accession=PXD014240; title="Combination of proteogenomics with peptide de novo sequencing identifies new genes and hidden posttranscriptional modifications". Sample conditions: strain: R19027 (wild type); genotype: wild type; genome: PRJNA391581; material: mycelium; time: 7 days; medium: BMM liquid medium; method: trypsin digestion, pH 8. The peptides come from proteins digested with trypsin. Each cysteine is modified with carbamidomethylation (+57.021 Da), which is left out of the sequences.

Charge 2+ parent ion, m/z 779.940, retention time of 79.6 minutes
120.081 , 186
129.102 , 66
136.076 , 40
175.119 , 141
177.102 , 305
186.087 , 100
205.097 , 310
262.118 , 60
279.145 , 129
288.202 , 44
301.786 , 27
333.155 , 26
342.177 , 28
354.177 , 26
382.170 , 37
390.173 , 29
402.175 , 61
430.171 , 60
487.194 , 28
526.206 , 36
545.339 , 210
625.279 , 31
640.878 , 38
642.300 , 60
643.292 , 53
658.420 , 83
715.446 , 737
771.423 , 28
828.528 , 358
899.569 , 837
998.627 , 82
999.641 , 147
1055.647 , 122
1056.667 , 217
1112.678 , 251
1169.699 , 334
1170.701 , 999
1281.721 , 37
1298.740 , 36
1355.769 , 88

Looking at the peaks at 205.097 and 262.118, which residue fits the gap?
The gap equals 57.021 and corresponds to glycine (G), which has a residue mass of 57.021.

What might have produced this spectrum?
GFGQGGGVALGLGSLLR
Match confidence: 99%
Other possibilities: none found

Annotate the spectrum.
175.119 [y1]; 288.202 [y2]; 545.339 [y5]; 658.420 [y6]; 715.446 [y7]; 828.528 [y8]; 899.569 [y9]; 998.627 [y10]; 1055.647 [y11]; 1112.678 [y12]; 1169.699 [y13]; 205.097 [b2]; 262.118 [b3]; 390.173 [b4]; 430.171 [b5-NH3]; 487.194 [b6-NH3]; 642.300 [b8-H2O]; 177.102 [a2]; 771.423 [precursor-NH3++]; 186.087 [int GQ]; 333.155 [int FGQ]; 120.081 [imm(F)]

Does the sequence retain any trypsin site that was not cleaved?
None.